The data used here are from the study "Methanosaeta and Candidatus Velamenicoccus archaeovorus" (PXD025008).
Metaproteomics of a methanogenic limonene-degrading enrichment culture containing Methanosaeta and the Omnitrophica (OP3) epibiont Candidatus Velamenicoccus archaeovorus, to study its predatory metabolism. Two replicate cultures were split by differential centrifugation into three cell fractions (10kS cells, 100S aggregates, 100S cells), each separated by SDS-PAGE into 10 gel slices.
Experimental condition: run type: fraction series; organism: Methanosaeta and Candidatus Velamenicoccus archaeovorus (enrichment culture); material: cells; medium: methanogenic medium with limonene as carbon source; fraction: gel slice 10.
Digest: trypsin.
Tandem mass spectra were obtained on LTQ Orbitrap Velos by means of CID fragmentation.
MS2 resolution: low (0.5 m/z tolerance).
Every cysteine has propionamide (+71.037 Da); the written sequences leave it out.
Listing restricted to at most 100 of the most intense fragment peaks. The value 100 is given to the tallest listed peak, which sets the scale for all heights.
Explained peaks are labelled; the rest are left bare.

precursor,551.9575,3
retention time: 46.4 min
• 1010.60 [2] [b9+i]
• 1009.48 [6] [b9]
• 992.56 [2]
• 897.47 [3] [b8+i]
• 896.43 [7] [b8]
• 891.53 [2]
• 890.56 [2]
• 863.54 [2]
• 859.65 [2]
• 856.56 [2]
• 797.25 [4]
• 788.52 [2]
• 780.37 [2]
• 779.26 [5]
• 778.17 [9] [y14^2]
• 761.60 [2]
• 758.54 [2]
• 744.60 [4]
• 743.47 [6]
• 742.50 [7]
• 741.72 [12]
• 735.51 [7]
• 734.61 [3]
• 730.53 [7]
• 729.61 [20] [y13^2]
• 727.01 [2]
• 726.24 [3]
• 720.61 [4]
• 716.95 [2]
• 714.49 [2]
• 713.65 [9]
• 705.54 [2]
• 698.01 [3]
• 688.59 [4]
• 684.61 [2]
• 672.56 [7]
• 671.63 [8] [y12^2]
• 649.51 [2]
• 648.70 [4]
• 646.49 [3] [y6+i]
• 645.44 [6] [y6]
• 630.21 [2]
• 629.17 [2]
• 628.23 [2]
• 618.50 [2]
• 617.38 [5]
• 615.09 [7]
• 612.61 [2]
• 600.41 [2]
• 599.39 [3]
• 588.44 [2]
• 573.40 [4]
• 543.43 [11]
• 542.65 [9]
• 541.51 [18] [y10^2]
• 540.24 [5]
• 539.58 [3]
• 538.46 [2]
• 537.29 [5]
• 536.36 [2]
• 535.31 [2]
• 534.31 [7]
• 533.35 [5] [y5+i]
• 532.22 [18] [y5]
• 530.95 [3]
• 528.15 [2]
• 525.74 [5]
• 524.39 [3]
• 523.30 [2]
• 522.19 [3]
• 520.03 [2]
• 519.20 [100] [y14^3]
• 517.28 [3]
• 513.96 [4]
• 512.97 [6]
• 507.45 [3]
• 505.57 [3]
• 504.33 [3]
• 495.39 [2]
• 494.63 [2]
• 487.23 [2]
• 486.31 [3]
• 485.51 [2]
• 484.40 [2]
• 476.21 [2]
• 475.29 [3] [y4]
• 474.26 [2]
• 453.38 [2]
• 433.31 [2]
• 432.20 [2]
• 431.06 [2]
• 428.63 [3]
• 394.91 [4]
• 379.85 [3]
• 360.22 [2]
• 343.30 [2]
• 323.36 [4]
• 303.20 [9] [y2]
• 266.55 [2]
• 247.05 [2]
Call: VPDNFPPEIIGGDKR 0.99
Mods: none
Molecular formula: C74H116N20O23
Calculated monoisotopic mass: 1652.8522 Da
Mass error: -0.9 ppm
Explained intensity: 43%
Bond coverage: 9 of 14
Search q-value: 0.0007
Observed mass: 1652.851 Da
Stretches of unproven order: N4-F5, P6-E8, G12-D13, K14-R15